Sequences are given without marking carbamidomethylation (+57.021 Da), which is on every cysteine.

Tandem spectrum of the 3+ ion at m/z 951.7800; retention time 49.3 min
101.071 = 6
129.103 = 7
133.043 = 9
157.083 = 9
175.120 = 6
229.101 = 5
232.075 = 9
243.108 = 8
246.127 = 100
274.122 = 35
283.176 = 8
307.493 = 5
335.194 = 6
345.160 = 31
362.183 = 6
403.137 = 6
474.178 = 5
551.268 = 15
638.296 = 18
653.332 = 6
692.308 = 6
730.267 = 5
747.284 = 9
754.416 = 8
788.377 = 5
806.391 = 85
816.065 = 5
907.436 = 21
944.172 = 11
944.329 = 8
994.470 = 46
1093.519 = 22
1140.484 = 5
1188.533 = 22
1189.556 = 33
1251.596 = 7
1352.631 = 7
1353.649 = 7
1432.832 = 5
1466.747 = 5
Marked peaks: imm. Q at 101.071, y1-H2O at 129.103, a1 at 133.043, AC internal at 232.075, QN internal at 243.108, a2 at 246.127, b2 at 274.122, PGK internal at 283.176, y3 at 335.194, b3 at 345.160, CQN internal at 403.137, ACQN internal at 474.178, y5 at 551.268, y6 at 638.296, PGKQNQ internal at 653.332, y7-NH3 at 692.308, b6-NH3 at 730.267, b6 at 747.284, y8-H2O at 788.377, y8 at 806.391, y9 at 907.436, y10 at 994.470, y11 at 1093.519, b10-NH3 at 1140.484, y13 at 1251.596, y14 at 1352.631
Call: CIACQNPGKQNQTTSAVSTPASSETSK with an M+1 precursor
Match confidence: good, 90%
Formula: C113H190N36O46S2; Theoretical neutral mass: 2851.3076 Da; Share of listed intensity explained: 78%; Source protein: E3 SUMO-protein ligase RanBP2 (RANBP2, P49792); Neutral mass: 2852.318 Da (M+1 peak); Residues the ladder does not order: C1-I2, C4-N6, P7-T13, S15-A16, P20-A21, S23-E24, T25-K27

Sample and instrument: Sample from Homo sapiens. The protein sample was treated with trypsin for digestion. Dissociation method: HCD.